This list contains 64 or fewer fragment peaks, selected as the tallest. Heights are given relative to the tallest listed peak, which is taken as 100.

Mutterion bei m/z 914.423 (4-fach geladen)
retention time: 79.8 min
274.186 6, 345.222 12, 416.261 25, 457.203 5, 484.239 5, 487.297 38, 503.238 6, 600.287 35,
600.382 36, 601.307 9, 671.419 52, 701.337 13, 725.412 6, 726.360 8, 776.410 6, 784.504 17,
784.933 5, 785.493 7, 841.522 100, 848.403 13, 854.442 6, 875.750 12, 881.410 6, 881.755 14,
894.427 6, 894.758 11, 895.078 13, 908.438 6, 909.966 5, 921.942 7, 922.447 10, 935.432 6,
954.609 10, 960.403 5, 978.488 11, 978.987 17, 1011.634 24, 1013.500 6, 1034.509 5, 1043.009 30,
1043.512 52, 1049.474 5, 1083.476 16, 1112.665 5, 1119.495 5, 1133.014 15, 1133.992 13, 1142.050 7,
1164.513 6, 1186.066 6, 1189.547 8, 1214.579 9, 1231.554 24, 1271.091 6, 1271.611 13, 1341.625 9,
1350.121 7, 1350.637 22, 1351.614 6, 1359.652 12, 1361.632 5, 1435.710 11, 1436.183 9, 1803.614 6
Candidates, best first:
  MSFSSNLNHYGMTHVASVSDVLLDNSFTPPCQR (90%)
PTMs: none
Elemental formula: C157H240N44O51S3
Calculated monoisotopic mass: 3653.6701 Da
Matched intensity: 16%
Bond coverage: 10 of 32
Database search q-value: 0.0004
Organism: Homo sapiens
Order not fixed by the main ion series: M1-D20, P30-R33
What each peak is:
y(5): 600.29
b(20)++: 1083.48
b(21)++: 1133.01
y(7): 848.40
y(6): 701.34
y(26)-NH3++: 1436.18
b(22)++: 1189.55
y(10): 1164.51
b(25)-H2O++: 1351.61
y(4): 503.24
y(8): 935.43
y(9): 1049.47
Probable second peptide in the scan: MIEDAERDGTLKPGDTIIEPTSGNTGIGLALAAAVR (4+, m/z 913.98): y(2) 274.19, y(3) 345.22, y(4) 416.26, y(5) 487.30, y(6) 600.38, y(7) 671.42, y(8) 784.50, y(9) 841.52, y(10) 954.61, b(8) 960.40, b(11) 1231.55, b(12) 1359.65

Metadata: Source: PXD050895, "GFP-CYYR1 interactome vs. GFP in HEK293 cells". The biological source of the sample is Homo sapiens. The digest was prepared with trypsin. Mass spectrometer Q Exactive HF-X, fragmentation HCD.